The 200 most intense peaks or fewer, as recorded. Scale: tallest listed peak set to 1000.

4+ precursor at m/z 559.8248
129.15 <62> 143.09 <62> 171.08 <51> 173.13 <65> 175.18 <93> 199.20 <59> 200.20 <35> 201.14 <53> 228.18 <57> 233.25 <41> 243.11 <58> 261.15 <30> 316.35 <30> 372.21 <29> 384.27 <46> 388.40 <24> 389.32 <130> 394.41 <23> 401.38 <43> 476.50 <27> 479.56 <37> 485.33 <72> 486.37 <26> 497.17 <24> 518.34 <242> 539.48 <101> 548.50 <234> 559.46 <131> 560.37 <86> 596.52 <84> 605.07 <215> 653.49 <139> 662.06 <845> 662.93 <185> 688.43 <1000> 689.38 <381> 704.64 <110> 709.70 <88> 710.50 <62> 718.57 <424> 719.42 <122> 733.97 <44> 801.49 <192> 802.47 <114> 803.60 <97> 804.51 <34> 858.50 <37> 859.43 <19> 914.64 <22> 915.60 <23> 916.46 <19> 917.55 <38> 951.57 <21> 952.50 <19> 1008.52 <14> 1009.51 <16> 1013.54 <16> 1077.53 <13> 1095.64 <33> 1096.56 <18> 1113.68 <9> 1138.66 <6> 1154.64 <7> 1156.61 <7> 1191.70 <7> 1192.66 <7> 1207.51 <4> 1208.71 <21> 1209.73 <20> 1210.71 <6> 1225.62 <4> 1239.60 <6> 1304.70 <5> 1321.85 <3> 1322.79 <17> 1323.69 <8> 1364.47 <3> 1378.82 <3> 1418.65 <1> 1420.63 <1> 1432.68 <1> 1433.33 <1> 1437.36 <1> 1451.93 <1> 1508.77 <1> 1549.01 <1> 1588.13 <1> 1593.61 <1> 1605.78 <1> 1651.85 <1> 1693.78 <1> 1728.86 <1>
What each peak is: 688.43: y_6 | 662.06: b_12^2 | 718.57: b_13^2 | 689.38: y_6 13C | 518.34: y_4 | 548.50: b_10^2 | 605.07: b_11^2 | 801.49: y_7 | 389.32: y_3 | 802.47: y_7 13C | 539.48: b_10-H2O^2 | 175.18: y_1 | 709.70: b_13-H2O^2 | 228.18: b_2 | 384.27: b_3 | 401.38: y_7^2 | 1095.64: b_10 | 316.35: y_5^2 | 372.21: y_3-NH3 | 476.50: b_8^2 | 915.60: b_17-H2O^2 | 914.64: y_8 | 951.57: b_8 | 1208.71: b_11 | 1209.73: b_11 13C | 1096.56: b_10 13C | 1322.79: b_12 | 1323.69: b_12 13C
Best hit: KVRPLNNEGSLNLLGLETIR
Match confidence: 0.99
Alternatives: nothing close
Calculated monoisotopic mass: 2235.2699 Da
Error: +0.1 ppm
Explained intensity: 68%
Backbone bonds with an ion: 12 of 19
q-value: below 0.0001
Protein match: Serine/threonine-protein kinase MRCK alpha (CDC42BPA, Q5VT25)
Taxon: Homo sapiens
Measured neutral mass: 2235.270 Da

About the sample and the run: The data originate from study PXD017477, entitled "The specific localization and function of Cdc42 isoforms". Sample species: Homo sapiens. Recorded for this sample: strain: HEK; material: cell lysate; extract: GFP-Trap immunoprecipitation, on-bead trypsin/LysC digest; time: 2 days after transfection. Peptides were produced with trypsin as the protease. Precursors were fragmented using HCD; instrument: Orbitrap Fusion. Fragment masses are of low resolution, good to about 0.5 m/z.